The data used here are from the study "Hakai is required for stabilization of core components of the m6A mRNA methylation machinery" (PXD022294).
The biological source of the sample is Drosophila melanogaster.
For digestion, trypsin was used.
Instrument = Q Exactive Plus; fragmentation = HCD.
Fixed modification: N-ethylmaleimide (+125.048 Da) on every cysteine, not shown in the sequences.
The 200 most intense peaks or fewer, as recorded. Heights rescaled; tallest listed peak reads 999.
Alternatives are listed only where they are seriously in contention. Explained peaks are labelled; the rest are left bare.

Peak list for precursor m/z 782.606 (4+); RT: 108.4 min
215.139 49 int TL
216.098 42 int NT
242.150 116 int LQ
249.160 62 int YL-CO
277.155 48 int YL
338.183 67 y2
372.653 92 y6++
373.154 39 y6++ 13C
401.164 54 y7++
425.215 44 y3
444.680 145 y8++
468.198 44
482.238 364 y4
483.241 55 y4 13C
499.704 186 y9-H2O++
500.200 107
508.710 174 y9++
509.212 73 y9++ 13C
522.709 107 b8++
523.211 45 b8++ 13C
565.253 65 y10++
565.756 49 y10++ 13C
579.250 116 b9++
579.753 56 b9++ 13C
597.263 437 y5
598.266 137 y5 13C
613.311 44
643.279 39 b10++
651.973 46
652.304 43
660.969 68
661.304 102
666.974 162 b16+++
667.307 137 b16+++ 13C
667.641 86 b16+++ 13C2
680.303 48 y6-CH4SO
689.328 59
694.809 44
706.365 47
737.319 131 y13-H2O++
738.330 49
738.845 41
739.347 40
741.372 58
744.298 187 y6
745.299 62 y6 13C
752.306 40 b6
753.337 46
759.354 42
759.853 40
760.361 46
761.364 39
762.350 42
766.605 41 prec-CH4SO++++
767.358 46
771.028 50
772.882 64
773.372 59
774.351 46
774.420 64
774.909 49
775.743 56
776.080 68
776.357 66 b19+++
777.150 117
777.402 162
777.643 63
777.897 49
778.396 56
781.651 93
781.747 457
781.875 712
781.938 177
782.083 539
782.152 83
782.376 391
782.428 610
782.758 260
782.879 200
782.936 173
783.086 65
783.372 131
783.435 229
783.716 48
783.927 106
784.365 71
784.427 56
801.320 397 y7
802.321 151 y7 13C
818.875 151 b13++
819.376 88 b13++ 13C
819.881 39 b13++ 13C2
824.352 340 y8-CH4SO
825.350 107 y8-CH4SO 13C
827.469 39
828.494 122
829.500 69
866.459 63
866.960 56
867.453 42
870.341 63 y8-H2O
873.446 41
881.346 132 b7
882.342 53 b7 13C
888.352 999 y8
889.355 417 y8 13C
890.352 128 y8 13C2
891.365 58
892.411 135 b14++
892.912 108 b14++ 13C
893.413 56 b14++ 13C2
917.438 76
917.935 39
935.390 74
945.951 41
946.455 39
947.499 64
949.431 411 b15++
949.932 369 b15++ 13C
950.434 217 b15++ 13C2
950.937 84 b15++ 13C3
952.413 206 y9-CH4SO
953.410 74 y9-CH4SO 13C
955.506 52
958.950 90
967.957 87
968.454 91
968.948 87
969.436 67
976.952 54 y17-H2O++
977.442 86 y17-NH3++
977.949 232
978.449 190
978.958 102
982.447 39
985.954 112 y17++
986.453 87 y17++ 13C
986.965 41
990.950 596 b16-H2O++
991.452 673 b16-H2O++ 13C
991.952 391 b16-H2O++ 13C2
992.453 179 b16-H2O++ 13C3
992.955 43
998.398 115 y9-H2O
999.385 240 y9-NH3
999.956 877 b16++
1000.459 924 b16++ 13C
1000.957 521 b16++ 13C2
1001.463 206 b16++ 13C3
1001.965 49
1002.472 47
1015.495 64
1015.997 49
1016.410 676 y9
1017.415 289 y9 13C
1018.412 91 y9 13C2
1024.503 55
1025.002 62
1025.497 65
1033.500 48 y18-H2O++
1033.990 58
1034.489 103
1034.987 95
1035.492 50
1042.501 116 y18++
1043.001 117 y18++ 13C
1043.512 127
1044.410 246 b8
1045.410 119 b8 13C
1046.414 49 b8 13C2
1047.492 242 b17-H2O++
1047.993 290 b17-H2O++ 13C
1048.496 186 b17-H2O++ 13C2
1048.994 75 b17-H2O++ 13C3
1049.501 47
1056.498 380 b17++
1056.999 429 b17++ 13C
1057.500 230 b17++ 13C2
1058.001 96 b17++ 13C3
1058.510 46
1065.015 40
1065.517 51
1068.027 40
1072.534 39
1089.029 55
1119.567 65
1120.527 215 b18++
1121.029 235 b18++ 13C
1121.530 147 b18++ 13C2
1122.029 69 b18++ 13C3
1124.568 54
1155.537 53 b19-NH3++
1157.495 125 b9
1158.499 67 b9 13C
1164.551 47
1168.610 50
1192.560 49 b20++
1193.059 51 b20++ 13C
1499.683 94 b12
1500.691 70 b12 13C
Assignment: GFM[Oxidation]REDEYLQTLHFNTLQSGM[Oxidation]DGSYR
Match confidence: confident, 99%
Also possible: none
Formula: C134H199N37O46S2; Calculated monoisotopic mass: 3126.3811 Da; Matched intensity: 65%; Bonds covered: 18 of 25; Observed mass: 3126.395 Da; Order not shown by the fragments: G1-D6, T11-L12, Y25-R26